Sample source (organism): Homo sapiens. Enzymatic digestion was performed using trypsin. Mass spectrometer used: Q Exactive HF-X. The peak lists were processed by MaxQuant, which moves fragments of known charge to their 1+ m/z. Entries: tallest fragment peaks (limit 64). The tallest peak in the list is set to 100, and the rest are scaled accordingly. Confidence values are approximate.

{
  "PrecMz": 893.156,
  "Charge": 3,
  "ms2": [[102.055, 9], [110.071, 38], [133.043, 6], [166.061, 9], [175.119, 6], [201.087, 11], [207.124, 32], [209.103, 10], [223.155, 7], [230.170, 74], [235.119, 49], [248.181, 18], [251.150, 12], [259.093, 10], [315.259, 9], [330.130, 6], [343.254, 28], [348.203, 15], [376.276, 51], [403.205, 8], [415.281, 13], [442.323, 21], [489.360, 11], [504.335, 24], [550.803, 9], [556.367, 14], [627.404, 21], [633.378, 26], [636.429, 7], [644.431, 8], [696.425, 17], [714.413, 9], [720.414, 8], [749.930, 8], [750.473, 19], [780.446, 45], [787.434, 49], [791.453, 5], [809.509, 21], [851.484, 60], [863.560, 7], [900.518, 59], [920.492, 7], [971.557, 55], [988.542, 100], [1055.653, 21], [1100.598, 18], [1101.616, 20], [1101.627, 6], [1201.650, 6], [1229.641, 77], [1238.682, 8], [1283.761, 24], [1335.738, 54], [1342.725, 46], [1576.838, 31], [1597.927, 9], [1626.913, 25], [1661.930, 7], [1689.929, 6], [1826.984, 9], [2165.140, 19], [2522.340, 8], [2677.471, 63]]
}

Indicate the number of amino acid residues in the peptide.
It contains 19 residues.

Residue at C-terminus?
K (lysine).

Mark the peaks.
376.276 -> y1, 504.335 -> y2, 633.378 -> y3, 780.446 -> y4, 851.484 -> y5, 988.542 -> y6, 1101.627 -> y7, 1238.682 -> y8, 1335.738 -> y9, 343.254 -> b1, 442.323 -> b2, 556.367 -> b3, 627.404 -> b4, 787.434 -> b5, 900.518 -> b6, 971.557 -> b7, 1100.598 -> b8, 1229.641 -> b9, 1342.725 -> b10, 1576.838 -> b12, 1689.929 -> b13, 1826.984 -> b14, 315.259 -> a1, 1201.650 -> a9, 1661.930 -> a13, 2677.471 -> precursor, 201.087 -> internal AE, 207.124 -> internal PH-28, 209.103 -> internal HA, 223.155 -> internal HI-28, 235.119 -> internal PH, 251.150 -> internal HI, 259.093 -> internal EE, 330.130 -> internal AEE, 348.203 -> internal LPH, 102.055 -> E immonium, 110.071 -> H immonium, 133.043 -> C(cam) immonium, 230.170 -> intact tag

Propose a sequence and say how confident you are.
[TMT6plex]-LVNAC[Carbamidomethyl]LAEELPHIHAFEQK[TMT6plex]
Est. probability: 0.99

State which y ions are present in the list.
y1, y2, y3, y4, y5, y6, y7, y8 and y9.

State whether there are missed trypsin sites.
It has none.

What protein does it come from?
BolA-like protein 2 (BOLA2, Q9H3K6), residues 55 to 73.

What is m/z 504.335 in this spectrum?
m/z 504.335: y2, the last 2 residues (QK), charge 1+.